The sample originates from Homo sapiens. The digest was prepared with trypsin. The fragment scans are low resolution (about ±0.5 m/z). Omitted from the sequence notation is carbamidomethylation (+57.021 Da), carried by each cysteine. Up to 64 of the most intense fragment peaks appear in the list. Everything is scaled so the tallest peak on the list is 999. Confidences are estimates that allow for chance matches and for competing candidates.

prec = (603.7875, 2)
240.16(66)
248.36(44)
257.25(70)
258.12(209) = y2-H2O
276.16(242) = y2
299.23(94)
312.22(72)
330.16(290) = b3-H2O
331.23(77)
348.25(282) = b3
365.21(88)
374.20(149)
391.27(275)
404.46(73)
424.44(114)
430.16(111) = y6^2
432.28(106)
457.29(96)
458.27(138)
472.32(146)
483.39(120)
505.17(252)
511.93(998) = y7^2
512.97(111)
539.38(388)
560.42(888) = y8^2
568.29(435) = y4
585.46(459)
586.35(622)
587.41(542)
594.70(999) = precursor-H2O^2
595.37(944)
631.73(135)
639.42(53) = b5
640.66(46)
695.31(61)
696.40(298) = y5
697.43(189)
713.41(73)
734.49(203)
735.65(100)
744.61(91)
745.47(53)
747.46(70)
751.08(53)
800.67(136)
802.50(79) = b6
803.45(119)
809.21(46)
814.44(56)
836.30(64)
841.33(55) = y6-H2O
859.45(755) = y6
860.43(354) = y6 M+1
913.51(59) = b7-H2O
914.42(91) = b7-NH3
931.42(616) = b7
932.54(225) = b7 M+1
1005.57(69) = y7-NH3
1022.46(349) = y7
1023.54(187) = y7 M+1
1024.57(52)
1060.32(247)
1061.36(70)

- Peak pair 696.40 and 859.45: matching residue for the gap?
  gap=163.05; residue=tyrosine (Y); residue mass=163.06

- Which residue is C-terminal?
  Lysine, i.e. K.

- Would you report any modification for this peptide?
  No modification to report.

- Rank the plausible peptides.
  SPYYKYEEK 99%